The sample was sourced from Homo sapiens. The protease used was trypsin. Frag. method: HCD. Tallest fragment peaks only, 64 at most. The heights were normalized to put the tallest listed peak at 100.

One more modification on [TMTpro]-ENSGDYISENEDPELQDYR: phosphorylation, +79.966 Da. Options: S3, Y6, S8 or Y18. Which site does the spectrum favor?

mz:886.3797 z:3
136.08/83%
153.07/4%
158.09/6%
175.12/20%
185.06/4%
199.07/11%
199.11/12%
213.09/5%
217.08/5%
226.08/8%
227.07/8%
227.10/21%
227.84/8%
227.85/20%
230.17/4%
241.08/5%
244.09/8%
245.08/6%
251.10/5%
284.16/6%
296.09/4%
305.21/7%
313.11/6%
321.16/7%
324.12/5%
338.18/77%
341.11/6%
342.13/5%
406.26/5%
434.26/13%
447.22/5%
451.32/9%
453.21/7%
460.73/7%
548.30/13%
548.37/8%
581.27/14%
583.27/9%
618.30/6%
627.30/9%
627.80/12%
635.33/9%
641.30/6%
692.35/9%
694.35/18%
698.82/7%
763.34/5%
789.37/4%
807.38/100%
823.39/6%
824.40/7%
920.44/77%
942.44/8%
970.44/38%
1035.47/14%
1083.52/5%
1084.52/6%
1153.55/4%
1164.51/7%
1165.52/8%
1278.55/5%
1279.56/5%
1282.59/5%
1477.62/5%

Modification site S8, peptide [TMTpro]-ENSGDYIS[Phospho]ENEDPELQDYR. Ion(s) b6 at 970.44 and b7 at 1083.52: match for S8, no match for Y6. b3 at 635.33, b5 at 807.38 and b6 at 970.44 will fit S8 but will not fit S3. The assignment to S8 agrees with y2 at 338.18, y5 at 694.35 and y7 at 920.44, while the assignment to Y18 does not.

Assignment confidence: confident
Peak labels: Y immonium (136.08), y1-NH3 (158.09), y1 (175.12), internal PE-CO (199.11), internal DP (213.09), internal ED-CO (217.08), internal EN-H2O (226.08), internal ED-H2O (227.07), internal PE (227.10), internal EN (244.09), internal ED (245.08), intact tag (305.21), y2-NH3 (321.16), internal EDP-H2O (324.12), y2 (338.18), internal EDP (342.13), a1 (406.26), b1 (434.26), y3 (453.21), y7(2+) (460.73), b2 (548.30), y4 (581.27), internal PELQD (583.27), b3 (635.33), b4 (692.35), y5 (694.35), b5-H2O (789.37), b5 (807.38), y6 (823.39), y7 (920.44), a6 (942.44), b6 (970.44), y8 (1035.47), b7 (1083.52), b7 isotope (1084.52), y9 (1164.51), y9 isotope (1165.52), y10 (1278.55), y10 isotope (1279.56)